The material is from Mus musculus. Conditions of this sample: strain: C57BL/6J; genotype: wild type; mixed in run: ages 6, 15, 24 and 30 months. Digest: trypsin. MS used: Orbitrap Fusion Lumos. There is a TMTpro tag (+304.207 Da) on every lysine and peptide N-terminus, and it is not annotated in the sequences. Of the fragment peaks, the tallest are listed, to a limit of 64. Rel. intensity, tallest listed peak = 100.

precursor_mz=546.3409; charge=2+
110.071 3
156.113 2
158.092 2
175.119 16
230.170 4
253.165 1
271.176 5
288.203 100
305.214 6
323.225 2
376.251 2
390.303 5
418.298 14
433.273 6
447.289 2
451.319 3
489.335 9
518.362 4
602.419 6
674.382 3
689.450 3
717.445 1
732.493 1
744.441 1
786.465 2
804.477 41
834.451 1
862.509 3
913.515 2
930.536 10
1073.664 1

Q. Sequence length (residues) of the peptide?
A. 7 amino acid residues.

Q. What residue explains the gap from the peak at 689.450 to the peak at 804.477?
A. Peak-to-peak difference 115.027; matches aspartate (D), residue mass 115.027.

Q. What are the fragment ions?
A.
- y1, 175.119
- y2, 288.203
- y6, 674.382
- b1, 418.298
- b2, 489.335
- b3, 602.419
- b4, 689.450
- b5, 804.477
- y1-NH3, 158.092
- y2-NH3, 271.176
- b5-H2O, 786.465
- a1, 390.303
- whole tag, 305.214

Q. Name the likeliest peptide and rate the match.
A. IALSDIR (firm, 98%)

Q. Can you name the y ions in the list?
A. y1, y2 and y6.

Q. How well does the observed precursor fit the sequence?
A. From the calculated m/z, 546.3408, an error of +0.1 ppm follows.